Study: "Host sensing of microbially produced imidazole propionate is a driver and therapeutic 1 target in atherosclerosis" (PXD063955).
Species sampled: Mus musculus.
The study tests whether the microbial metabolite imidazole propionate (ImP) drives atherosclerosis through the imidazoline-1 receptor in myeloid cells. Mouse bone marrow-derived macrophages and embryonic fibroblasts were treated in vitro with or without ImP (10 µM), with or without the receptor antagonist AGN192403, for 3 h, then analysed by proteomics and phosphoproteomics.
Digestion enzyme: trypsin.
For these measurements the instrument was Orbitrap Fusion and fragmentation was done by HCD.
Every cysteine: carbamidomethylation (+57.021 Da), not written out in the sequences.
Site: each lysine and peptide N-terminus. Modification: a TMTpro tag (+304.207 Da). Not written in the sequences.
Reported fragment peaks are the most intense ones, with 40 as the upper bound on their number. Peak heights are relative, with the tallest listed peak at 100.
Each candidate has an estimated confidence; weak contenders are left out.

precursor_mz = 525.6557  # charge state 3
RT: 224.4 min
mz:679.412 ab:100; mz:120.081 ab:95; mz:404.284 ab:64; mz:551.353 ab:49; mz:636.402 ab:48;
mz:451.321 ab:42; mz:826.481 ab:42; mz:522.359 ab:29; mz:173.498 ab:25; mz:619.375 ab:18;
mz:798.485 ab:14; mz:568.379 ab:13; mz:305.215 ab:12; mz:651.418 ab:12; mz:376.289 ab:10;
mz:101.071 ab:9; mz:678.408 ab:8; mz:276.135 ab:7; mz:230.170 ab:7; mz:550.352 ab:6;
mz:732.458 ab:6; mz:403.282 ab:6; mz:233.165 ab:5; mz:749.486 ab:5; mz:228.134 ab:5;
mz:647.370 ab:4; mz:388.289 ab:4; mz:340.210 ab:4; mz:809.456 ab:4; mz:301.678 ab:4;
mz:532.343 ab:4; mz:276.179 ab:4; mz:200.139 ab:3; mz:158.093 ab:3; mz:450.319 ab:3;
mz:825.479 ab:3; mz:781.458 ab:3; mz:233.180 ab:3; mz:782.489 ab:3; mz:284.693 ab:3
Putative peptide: VFQFLNAK, probability 99%
Molecular formula: C63[13C]14H121N13[15N]4O17; Calculated mass: 1573.9477 Da; Precursor mass error: -1.6 ppm; Matched intensity: 83%; Cleavages seen: 7 of 7; Source protein: Large ribosomal subunit protein eL24 (Rpl24, Q8BP67); Position in protein: 28-35; Organism: Mus musculus; Neutral mass: 1573.945 Da; Order not fixed by the main ion series: none
Fragment ions:
101.071: imm(Q)
120.081: imm(F)
200.139: int LN-CO
228.134: int LN
276.135: int FQ
305.215: whole tag
376.289: a1
404.284: b1
451.321: y1
522.359: y2
551.353: b2
619.375: y3-NH3
636.402: y3
651.418: a3
679.412: b3
732.458: y4-NH3
749.486: y4
798.485: a4
809.456: b4-NH3
826.481: b4